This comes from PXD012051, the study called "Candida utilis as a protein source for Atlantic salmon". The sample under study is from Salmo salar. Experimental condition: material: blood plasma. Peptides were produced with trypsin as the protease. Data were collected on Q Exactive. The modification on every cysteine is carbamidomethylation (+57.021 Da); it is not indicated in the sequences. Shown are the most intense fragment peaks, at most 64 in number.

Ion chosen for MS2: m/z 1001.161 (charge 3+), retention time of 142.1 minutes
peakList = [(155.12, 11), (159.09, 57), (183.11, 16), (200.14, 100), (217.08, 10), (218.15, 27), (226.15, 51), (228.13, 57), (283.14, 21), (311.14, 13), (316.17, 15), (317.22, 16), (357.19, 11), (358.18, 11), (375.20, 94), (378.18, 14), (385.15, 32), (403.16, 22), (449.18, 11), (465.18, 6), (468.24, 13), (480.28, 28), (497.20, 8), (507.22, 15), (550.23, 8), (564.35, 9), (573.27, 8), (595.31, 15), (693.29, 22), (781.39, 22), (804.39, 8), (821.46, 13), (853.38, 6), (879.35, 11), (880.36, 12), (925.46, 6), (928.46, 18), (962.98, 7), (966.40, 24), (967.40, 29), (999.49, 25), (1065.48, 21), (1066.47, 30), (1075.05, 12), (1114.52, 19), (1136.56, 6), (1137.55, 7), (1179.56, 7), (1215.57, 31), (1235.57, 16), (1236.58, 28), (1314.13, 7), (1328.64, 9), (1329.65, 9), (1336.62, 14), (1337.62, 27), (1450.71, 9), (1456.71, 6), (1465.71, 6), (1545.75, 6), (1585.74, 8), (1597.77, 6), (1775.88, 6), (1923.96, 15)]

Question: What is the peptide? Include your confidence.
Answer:
  NLFYADEPKPQLEQLTDAFWDYVAK: 99%

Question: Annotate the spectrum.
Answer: 218.15 -> y2, 317.22 -> y3, 480.28 -> y4, 595.31 -> y5, 781.39 -> y6, 928.46 -> y7, 999.49 -> y8, 1114.52 -> y9, 1215.57 -> y10, 1328.64 -> y11, 1456.71 -> y12, 1585.74 -> y13, 1923.96 -> y16, 1075.05 -> y18++, 1314.13 -> y22++, 228.13 -> b2, 375.20 -> b3, 853.38 -> b7, 1545.75 -> b13, 358.18 -> b3-NH3, 200.14 -> a2, 217.08 -> internal-TD, 226.15 -> internal-PK, 283.14 -> internal-FY-CO, 311.14 -> internal-FY, 449.18 -> internal-FWD, 465.18 -> internal-WDY, 468.24 -> internal-PQLE, 497.20 -> internal-FYAD, 564.35 -> internal-PKPQL, 159.09 -> immonium W, 1329.65 -> y11 13C